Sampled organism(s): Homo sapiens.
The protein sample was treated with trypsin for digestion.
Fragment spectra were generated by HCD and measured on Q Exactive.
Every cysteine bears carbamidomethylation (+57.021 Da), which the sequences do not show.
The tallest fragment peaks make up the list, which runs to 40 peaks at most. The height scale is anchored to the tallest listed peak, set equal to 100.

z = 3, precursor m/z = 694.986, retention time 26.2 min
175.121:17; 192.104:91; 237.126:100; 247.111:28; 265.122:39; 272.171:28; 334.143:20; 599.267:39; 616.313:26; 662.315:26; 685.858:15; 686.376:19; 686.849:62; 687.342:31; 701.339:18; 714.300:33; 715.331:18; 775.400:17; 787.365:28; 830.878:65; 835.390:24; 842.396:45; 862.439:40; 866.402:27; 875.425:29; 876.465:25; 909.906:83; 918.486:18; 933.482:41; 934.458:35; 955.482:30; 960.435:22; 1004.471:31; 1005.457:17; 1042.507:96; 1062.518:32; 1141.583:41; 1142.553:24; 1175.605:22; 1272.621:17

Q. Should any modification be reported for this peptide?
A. No, there is none to report.

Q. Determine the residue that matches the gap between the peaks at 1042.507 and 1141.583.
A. It works out to 99.076, which fits valine (V) (residue mass 99.068).

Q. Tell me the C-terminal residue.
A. R (arginine).

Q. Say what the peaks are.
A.
m/z 237.126: a2
m/z 1042.507: y8
m/z 909.906: y16++
m/z 830.878: y14++
m/z 842.396: y6
m/z 1141.583: y9
m/z 265.122: b2
m/z 599.267: y4
m/z 714.300: y5
m/z 955.482: y7
m/z 787.365: y13++
m/z 247.111: b2-H2O
m/z 866.402: y15++
m/z 960.435: y17++
m/z 334.143: b3-H2O
m/z 701.339: y11++
m/z 1272.621: y10
m/z 175.121: y1

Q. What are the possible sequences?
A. YTSASGDEMVSLKDYCTR, almost certain

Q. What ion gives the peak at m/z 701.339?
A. m/z 701.339 is y11++: the last 11 residues (EMVSLKDYCTR), charge 2+.

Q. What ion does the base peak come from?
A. You are looking at a2 at m/z 237.126, which corresponds to the first 2 residues (YT), charge 1+, minus CO.